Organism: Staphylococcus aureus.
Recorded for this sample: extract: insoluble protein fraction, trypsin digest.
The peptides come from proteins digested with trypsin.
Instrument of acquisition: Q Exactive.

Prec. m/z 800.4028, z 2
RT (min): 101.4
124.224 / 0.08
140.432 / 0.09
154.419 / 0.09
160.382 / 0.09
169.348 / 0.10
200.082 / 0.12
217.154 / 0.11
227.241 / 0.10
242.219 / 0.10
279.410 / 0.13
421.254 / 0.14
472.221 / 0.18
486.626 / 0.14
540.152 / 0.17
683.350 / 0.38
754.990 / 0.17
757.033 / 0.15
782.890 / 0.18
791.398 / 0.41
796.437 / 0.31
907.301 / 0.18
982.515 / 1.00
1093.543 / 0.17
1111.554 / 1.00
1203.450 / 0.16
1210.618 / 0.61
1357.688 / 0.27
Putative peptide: QNFVEWIFDFVR (99%)
Calculated monoisotopic mass: 1598.7882 Da
Bond coverage: 7 of 11
From protein: ATP synthase subunit a (atpB, Q99SE9)
Annotation:
124.224 / 0.08 <unassigned>
140.432 / 0.09 <unassigned>
154.419 / 0.09 <unassigned>
160.382 / 0.09 <unassigned>
169.348 / 0.10 <unassigned>
200.082 / 0.12 <unassigned>
217.154 / 0.11 <unassigned>
227.241 / 0.10 <unassigned>
242.219 / 0.10 <unassigned>
279.410 / 0.13 <unassigned>
421.254 / 0.14 <y3>
472.221 / 0.18 <b4-NH3>
486.626 / 0.14 <unassigned>
540.152 / 0.17 <unassigned>
683.350 / 0.38 <y5>
754.990 / 0.17 <unassigned>
757.033 / 0.15 <unassigned>
782.890 / 0.18 <unassigned>
791.398 / 0.41 <precursor-H2O^2>
796.437 / 0.31 <y6>
907.301 / 0.18 <unassigned>
982.515 / 1.00 <y7>
1093.543 / 0.17 <y8-H2O>
1111.554 / 1.00 <y8>
1203.450 / 0.16 <unassigned>
1210.618 / 0.61 <y9>
1357.688 / 0.27 <y10>